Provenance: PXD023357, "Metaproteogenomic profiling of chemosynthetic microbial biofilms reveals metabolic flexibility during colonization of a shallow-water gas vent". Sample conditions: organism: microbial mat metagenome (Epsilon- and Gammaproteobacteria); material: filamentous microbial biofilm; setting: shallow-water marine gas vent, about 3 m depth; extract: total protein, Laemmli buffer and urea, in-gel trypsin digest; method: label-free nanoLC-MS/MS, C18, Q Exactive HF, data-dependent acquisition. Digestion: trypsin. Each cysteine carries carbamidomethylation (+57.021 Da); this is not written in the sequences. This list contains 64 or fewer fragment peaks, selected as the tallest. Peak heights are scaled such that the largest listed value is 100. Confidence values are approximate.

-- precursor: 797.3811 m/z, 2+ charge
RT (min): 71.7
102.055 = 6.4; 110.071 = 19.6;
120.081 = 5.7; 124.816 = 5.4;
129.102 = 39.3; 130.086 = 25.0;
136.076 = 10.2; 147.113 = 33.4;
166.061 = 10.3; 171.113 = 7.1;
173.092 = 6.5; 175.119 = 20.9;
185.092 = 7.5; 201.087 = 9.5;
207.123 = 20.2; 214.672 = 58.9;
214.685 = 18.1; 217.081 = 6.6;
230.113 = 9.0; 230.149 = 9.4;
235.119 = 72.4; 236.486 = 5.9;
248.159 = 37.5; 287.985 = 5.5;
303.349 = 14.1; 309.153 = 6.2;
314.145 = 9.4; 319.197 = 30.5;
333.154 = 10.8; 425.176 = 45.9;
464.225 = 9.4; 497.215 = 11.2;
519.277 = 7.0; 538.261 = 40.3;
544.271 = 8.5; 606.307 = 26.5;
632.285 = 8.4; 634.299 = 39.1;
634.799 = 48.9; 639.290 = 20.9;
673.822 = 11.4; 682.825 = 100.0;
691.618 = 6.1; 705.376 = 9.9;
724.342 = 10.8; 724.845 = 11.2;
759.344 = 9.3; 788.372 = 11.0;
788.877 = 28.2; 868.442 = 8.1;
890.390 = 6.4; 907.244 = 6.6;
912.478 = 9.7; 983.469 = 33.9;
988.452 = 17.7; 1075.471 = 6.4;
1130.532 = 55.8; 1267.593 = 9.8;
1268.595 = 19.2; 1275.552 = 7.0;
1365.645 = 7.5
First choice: GATPHFDYVSAEATK
Confidence: 0.99
Next best: nothing close
Mods: none
Formula: C71H104N18O24
Precursor mass error: +0.4 ppm
Bonds covered: 11 of 14
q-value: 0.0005
Measured neutral mass: 1592.748 Da
Residues whose order the peaks leave open: G1-T3, A11-E12
What each peak is:
102.055 = 6.4 immonium E; 110.071 = 19.6 immonium H;
120.081 = 5.7 immonium F; 124.816 = 5.4 unassigned;
129.102 = 39.3 y1-18; 130.086 = 25.0 y1-17;
136.076 = 10.2 immonium Y; 147.113 = 33.4 y1;
166.061 = 10.3 unassigned; 171.113 = 7.1 unassigned;
173.092 = 6.5 internal-AT; 175.119 = 20.9 unassigned;
185.092 = 7.5 unassigned; 201.087 = 9.5 internal-AE;
207.123 = 20.2 internal-PH-28; 214.672 = 58.9 unassigned;
214.685 = 18.1 unassigned; 217.081 = 6.6 unassigned;
230.113 = 9.0 b3; 230.149 = 9.4 y2-18;
235.119 = 72.4 internal-PH; 236.486 = 5.9 unassigned;
248.159 = 37.5 y2; 287.985 = 5.5 unassigned;
303.349 = 14.1 unassigned; 309.153 = 6.2 b4-18;
314.145 = 9.4 unassigned; 319.197 = 30.5 y3;
333.154 = 10.8 unassigned; 425.176 = 45.9 unassigned;
464.225 = 9.4 b5; 497.215 = 11.2 internal-PHFD;
519.277 = 7.0 y5; 538.261 = 40.3 unassigned;
544.271 = 8.5 unassigned; 606.307 = 26.5 y6;
632.285 = 8.4 unassigned; 634.299 = 39.1 y11^2+;
634.799 = 48.9 y11^2+ 13C; 639.290 = 20.9 unassigned;
673.822 = 11.4 y12-18^2+; 682.825 = 100.0 y12^2+;
691.618 = 6.1 unassigned; 705.376 = 9.9 y7;
724.342 = 10.8 unassigned; 724.845 = 11.2 unassigned;
759.344 = 9.3 internal-PHFDYV; 788.372 = 11.0 prec-18^2+;
788.877 = 28.2 unassigned; 868.442 = 8.1 y8;
890.390 = 6.4 unassigned; 907.244 = 6.6 unassigned;
912.478 = 9.7 unassigned; 983.469 = 33.9 y9;
988.452 = 17.7 b9; 1075.471 = 6.4 b10;
1130.532 = 55.8 y10; 1267.593 = 9.8 y11;
1268.595 = 19.2 unassigned; 1275.552 = 7.0 b12;
1365.645 = 7.5 unassigned